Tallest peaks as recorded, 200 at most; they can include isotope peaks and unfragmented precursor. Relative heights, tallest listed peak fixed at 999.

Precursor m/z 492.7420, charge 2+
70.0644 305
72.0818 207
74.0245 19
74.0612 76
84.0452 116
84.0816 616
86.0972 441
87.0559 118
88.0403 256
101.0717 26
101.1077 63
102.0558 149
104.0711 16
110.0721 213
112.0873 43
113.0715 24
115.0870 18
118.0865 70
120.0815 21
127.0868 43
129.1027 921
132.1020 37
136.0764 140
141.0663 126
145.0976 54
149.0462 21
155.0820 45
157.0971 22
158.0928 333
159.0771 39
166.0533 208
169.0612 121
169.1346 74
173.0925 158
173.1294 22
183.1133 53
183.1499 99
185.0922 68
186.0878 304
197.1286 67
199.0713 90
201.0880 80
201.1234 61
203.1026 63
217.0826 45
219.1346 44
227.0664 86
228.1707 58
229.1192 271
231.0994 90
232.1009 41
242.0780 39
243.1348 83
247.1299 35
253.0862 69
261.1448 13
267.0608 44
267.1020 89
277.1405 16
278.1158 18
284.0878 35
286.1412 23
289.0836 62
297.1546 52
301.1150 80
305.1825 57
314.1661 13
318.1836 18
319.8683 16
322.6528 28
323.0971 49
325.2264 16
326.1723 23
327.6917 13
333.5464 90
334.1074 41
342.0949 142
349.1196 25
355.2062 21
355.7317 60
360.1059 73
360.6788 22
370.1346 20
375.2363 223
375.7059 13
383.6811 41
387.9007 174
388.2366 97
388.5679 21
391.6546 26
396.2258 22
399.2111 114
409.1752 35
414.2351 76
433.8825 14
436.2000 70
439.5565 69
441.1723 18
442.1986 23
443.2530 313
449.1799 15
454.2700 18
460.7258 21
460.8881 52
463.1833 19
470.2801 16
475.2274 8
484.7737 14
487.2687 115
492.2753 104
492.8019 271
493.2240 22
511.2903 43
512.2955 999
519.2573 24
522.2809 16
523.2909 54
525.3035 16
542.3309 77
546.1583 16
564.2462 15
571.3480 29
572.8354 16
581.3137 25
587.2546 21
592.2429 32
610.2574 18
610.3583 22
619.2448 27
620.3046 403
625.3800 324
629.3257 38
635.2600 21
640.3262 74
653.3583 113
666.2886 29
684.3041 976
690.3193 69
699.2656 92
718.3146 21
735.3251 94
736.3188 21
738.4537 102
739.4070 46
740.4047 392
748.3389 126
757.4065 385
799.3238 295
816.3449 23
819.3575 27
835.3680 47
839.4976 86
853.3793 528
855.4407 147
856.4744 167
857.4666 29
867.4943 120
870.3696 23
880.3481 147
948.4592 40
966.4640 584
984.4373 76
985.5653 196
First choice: EDDIHRSI
Est. probability: 99%
Close rivals: none close
Calculated mass: 983.4672 Da
Share of listed intensity explained: 26%
Bonds covered: 7 of 7
Order taken from the database: none
Annotation: 84.0452 is imm. E-H2O, 86.0972 is imm. L/I, 88.0403 is imm. D, 102.0558 is a_1, 110.0721 is imm. H, 112.0873 is imm. R-NH3, 132.1020 is y_1, 201.1234 is y_2-H2O, 217.0826 is a_2, 219.1346 is y_2, 227.0664 is b_2-H2O, 342.0949 is b_3-H2O, 360.1059 is b_3, 375.2363 is y_3, 383.6811 is b_6 2+, 512.2955 is y_4, 522.2809 is internal-DIHR, 592.2429 is b_5-H2O, 610.2574 is b_5, 625.3800 is y_5, 740.4047 is y_6, 748.3389 is b_6-H2O, 835.3680 is b_7-H2O, 853.3793 is b_7, 855.4407 is y_7
Probable co-eluting peptide: KVGEKPVEV, 2+, precursor 492.79. Ions: 118.0865 is y_1, 228.1707 is b_2, 247.1299 is y_2, 414.2351 is b_4, 443.2530 is y_4, 542.3309 is b_5, 571.3480 is y_5, 738.4537 is b_7, 757.4065 is y_7, 856.4744 is y_8, 867.4943 is b_8

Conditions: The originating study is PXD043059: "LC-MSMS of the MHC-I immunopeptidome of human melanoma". The sample originates from Homo sapiens. Experimental condition: extract: MHC class I immunoprecipitated peptides. No digest: the peptides were measured without adding a protease. Mass spectrometer: orbitrap.